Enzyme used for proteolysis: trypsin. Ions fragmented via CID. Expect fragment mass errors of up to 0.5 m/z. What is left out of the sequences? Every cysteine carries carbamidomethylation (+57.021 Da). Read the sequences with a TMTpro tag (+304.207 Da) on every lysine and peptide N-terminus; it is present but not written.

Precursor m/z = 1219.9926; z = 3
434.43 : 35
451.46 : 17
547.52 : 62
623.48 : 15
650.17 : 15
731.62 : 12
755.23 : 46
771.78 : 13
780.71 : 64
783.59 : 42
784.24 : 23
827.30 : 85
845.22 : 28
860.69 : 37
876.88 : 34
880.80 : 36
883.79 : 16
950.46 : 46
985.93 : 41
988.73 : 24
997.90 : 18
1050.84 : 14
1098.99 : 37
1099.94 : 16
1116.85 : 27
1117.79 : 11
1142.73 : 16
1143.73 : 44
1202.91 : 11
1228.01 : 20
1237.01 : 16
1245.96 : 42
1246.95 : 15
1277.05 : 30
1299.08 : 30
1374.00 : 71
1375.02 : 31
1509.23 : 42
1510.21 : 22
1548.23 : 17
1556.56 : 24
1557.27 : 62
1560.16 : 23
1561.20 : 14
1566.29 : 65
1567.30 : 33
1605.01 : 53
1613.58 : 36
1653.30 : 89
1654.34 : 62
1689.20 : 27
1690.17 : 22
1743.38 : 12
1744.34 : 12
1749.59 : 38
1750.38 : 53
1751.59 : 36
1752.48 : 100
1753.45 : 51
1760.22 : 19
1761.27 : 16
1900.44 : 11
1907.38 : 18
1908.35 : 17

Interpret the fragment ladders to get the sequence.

The precursor m/z of 1219.9926 at charge 3+ translates to a neutral mass of 3656.956 Da.

Series: y; read from: C-terminus; start: water plus a proton (19.018):
y1 451.46: +432.44 = K(+304.21)
y2 883.79: +432.33 = K(+304.21)
y3 997.90: +114.11 = N
y4 1098.99: +101.09 = T
y5 1228.01: +129.02 = E
y6 1299.08: +71.07 = A
y8 1509.23: +210.15 = a gap that could be L/I + P
y9 1566.29: +57.06 = G
y10 1653.30: +87.01 = S
y11 1752.48: +99.18 = V
Spacing between the final y ion and MH+: 1905.48 = a gap of unknown composition

b ladder (N-terminus first), start = proton (1.007):
b1 434.43: +433.42 = E with the terminal +304.21
b2 547.52: +113.09 = L/I
b4 731.62: +184.10 = a gap that could be A + L/I, or P + S
b5 860.69: +129.07 = E
b6 988.73: +128.04 = Q
b7 1116.85: +128.12 = Q
b8 1245.96: +129.11 = E
b9 1374.00: +128.04 = Q
b10 1560.16: +186.16 = W
b11 1689.20: +129.04 = E
b12 1760.22: +71.02 = A
b13 1907.38: +147.16 = F

Result: EL[184.10]EQQEQWEAFVSG[210.15]AETNKK, incomplete where a mass is shown. I and L are not distinguished.

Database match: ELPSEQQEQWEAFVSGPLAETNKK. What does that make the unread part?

184.10 Da is PS, whose residues add up to 184.085.
210.15 Da is PL, whose residues add up to 210.137.
The peptide's calculated mass is 3656.951 Da.

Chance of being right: 0.99
Assigned peaks:
451.46: y1
883.79: y2
997.90: y3
1098.99: y4
1228.01: y5
1299.08: y6
650.17: y6^2+
1509.23: y8
755.23: y8^2+
1566.29: y9
1653.30: y10
827.30: y10^2+
1752.48: y11
876.88: y11^2+
950.46: y12^2+
985.93: y13^2+
1556.56: y22^2+
434.43: b1
547.52: b2
731.62: b4
860.69: b5
988.73: b6
1116.85: b7
1245.96: b8
1374.00: b9
1560.16: b10
1689.20: b11
845.22: b11^2+
1760.22: b12
880.80: b12^2+
1907.38: b13
1548.23: y9-H2O or y22-NH3^2+
1099.94: y4 isotope
1117.79: b7 isotope
1246.95: b8 isotope
1375.02: b9 isotope
1510.21: y8 isotope
1561.20: b10 isotope
1567.30: y9 isotope
1654.34: y10 isotope
1690.17: b11 isotope
1753.45: y11 isotope
1761.27: b12 isotope
1908.35: b13 isotope